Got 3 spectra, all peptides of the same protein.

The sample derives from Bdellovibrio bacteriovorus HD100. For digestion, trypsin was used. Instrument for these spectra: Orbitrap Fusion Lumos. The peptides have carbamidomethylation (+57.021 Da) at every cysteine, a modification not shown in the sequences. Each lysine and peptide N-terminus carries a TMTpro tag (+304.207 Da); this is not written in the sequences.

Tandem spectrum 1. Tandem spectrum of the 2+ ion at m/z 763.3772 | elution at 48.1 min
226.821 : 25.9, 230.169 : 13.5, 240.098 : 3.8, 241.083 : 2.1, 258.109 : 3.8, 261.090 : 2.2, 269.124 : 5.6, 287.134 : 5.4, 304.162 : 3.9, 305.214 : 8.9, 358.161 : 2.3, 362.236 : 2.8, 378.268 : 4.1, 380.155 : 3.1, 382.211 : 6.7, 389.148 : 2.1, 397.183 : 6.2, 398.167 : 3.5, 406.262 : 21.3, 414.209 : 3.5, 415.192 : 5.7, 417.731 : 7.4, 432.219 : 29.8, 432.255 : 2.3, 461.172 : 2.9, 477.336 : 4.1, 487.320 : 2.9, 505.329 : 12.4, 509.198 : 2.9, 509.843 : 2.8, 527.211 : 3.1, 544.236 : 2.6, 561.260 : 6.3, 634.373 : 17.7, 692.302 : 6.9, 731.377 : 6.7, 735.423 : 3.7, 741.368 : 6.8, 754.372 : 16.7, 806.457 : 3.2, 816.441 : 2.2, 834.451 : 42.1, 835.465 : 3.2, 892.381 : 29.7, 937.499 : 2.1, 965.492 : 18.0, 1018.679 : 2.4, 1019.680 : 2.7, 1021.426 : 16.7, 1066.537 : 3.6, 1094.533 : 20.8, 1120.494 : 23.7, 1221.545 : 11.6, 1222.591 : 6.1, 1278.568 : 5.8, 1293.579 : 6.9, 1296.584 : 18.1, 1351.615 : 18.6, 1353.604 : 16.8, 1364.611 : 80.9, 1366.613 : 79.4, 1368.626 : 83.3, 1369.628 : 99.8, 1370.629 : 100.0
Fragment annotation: 304.162 (y2); 432.219 (y3); 561.260 (y4); 692.302 (y5); 892.381 (y7); 1021.426 (y8); 1120.494 (y9); 406.262 (b1); 505.329 (b2); 634.373 (b3); 834.451 (b5); 965.492 (b6); 1094.533 (b7); 1222.591 (b8); 287.134 (y2-NH3); 414.209 (y3-H2O); 415.192 (y3-NH3); 544.236 (y4-NH3); 487.320 (b2-H2O); 816.441 (b5-H2O); 378.268 (a1); 477.336 (a2); 806.457 (a5); 937.499 (a6); 1066.537 (a7); 754.372 (p-H2O++); 358.161 (internal VEE); 389.148 (internal MEQ); 461.172 (internal EEAM); 305.214 (whole tag)
Potential peptides: {"TVEEAMEQER": "99%"}

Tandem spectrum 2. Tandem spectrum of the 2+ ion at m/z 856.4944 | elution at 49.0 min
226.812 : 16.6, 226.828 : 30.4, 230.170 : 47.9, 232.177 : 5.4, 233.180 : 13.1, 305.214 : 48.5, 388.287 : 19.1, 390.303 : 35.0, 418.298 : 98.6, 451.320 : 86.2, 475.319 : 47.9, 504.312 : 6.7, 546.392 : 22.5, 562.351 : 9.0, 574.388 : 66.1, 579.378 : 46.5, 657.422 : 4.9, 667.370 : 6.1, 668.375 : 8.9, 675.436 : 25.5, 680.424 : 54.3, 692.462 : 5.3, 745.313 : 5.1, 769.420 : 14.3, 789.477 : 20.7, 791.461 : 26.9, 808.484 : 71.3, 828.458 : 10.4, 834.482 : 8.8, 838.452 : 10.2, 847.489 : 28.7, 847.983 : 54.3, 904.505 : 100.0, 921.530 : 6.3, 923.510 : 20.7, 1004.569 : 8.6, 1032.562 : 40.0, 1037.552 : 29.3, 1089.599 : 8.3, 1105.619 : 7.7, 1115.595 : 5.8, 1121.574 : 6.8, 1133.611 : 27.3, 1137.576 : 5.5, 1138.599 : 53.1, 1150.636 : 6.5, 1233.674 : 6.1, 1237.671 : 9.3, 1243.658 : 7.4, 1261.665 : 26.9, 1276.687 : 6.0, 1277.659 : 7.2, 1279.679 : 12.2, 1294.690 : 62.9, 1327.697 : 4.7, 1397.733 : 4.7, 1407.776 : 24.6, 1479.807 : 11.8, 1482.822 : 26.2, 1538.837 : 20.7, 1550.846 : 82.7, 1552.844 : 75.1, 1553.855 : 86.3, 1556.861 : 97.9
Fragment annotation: 451.320 (y1); 579.378 (y2); 680.424 (y3); 808.484 (y4); 923.510 (y5); 1037.552 (y6); 1138.599 (y7); 1237.671 (y8); 1294.690 (y9); 418.298 (b1); 475.319 (b2); 574.388 (b3); 675.436 (b4); 789.477 (b5); 904.505 (b6); 1032.562 (b7); 1133.611 (b8); 1261.665 (b9); 562.351 (y2-NH3); 791.461 (y4-NH3); 1121.574 (y7-NH3); 1276.687 (y9-H2O); 1277.659 (y9-NH3); 657.422 (b4-H2O); 1115.595 (b8-H2O); 1243.658 (b9-H2O); 390.303 (a1); 546.392 (a3); 1004.569 (a7); 1105.619 (a8); 1233.674 (a9); 847.489 (p-H2O++); 847.983 (p-NH3++); 305.214 (whole tag)
Potential peptides: {"LGVTNDQTQK": "99%"}

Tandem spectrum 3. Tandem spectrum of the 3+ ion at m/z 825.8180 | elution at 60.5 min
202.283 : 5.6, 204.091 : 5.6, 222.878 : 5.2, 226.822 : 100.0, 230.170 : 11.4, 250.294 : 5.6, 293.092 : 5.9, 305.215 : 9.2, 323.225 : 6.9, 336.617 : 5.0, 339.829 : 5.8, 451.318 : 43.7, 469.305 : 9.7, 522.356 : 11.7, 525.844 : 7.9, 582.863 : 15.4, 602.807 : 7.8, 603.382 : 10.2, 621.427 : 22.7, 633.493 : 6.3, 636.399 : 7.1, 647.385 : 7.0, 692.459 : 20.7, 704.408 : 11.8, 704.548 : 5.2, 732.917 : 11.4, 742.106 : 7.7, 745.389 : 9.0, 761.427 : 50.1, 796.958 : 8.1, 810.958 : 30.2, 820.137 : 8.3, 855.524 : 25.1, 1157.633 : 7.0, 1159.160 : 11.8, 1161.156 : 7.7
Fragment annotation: 451.318 (y1); 621.427 (y3); 692.459 (y4); 855.524 (y5); 469.305 (b3++); 525.844 (b4++); 582.863 (b5++); 647.385 (b6++); 704.408 (b7++); 732.917 (b8++); 761.427 (b9++); 810.958 (b10++); 820.137 (p-NH3+++); 305.215 (whole tag)
Potential peptides: {"KAEINENGGVYAGLK": "99%"}

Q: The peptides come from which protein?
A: Valine--tRNA ligase (valS, Q6MQK8).

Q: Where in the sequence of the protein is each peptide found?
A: KAEINENGGVYAGLK (303-317), TVEEAMEQER (628-637), LGVTNDQTQK (768-777).

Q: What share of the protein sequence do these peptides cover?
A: Of the 894 residues in the protein, the peptides cover 35, or 4%.